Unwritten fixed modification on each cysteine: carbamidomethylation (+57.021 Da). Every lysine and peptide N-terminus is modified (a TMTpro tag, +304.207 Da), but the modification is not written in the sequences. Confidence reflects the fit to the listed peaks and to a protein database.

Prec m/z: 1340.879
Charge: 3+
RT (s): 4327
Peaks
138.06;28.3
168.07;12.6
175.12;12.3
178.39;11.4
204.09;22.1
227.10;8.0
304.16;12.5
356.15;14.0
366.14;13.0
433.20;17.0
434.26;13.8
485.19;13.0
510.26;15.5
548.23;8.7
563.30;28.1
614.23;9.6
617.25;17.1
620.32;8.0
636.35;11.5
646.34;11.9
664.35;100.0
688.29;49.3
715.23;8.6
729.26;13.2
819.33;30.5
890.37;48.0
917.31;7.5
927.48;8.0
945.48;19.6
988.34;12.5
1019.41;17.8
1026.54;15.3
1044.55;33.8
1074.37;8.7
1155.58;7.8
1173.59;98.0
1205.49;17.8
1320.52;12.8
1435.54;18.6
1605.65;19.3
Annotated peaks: 175.12 y1+, 304.16 y2+, 433.20 y3+, 548.23 y4+, 715.23 y5+, 917.31 y7+, 988.34 y8+, 434.26 b1+, 563.30 b2+, 664.35 b3+, 945.48 b6+, 1044.55 b7+, 1173.59 b8+, 617.25 y5-H3PO4+, 688.29 y6-H3PO4+, 819.33 y7-H3PO4+, 890.37 y8-H3PO4+, 1019.41 y9-H3PO4+, 1205.49 y10-H3PO4+, 1320.52 y11-H3PO4+, 1435.54 y12-H3PO4+, 1605.65 y14-H3PO4+, 646.34 b3-H2O+, 927.48 b6-H2O+, 1026.54 b7-H2O+, 1155.58 b8-H2O+, 636.35 a3+, 227.10 int(EP), 356.15 int(EPE), 485.19 int(EPEE), 510.26 int(PPSVE), 614.23 int(PEEEE), 729.26 int(PEEEED)
Top candidate: EETPPSVEPEEEEDTEDAGLDDWEAMAS[+79.9663]DEER [0.99]
PTMs: phosphorylation on S28; Elemental formula: C156[13C]7H244N37[15N]2O75PS; Calculated mass: 4019.6112 Da; Matched intensity: 88%; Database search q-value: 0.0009; Source protein: Eukaryotic translation initiation factor 5B (Eif5b, Q05D44); Residues whose order the peaks leave open: P4-S6, P9-E24, M26-A27

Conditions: Sampled organism(s): Mus musculus. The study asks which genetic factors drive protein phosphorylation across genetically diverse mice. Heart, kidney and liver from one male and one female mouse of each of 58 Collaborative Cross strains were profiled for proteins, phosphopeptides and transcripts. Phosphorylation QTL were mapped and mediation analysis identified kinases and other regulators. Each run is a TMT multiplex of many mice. The sample: strain: Collaborative Cross strains (mixed in multiplex); material: kidney; treatment: fasted 6 hours; extract: Fe-NTA phosphopeptide enrichment; multiplexed samples: male and female mice of 58 Collaborative Cross strains plus pooled reference. The protease here was trypsin. Fragmentation was done with HCD.